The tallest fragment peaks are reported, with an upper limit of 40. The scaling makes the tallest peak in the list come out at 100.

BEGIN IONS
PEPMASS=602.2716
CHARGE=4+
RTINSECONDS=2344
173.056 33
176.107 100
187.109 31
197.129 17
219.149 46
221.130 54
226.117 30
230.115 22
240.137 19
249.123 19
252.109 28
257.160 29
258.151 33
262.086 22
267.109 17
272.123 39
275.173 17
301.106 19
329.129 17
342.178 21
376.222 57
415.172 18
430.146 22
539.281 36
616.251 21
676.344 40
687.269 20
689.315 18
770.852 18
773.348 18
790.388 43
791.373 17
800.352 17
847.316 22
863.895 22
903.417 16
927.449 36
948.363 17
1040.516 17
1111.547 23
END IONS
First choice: GDVFTC[Carbamidomethyl]SVM[Oxidation]H[Oxidation]EALHNHYTQK (70%)
Fragment assignments:
376.222  y3
790.388  y6
676.344  y5
272.123  b3
539.281  y4
927.449  y7
173.056  b2
226.117  y5 3+
257.160  y2-H2O
1111.547  y9
863.895  y14 2+
415.172  int(NHY)
773.348  y6-NH3
770.852  y12 2+
275.173  y2
1040.516  y8

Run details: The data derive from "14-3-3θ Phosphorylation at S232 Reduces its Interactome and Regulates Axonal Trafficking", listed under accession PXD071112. In terms of species, the sample is from Mus musculus. Enzyme used for proteolysis: trypsin. MS2 spectra: HCD, acquired on LTQ Orbitrap Velos.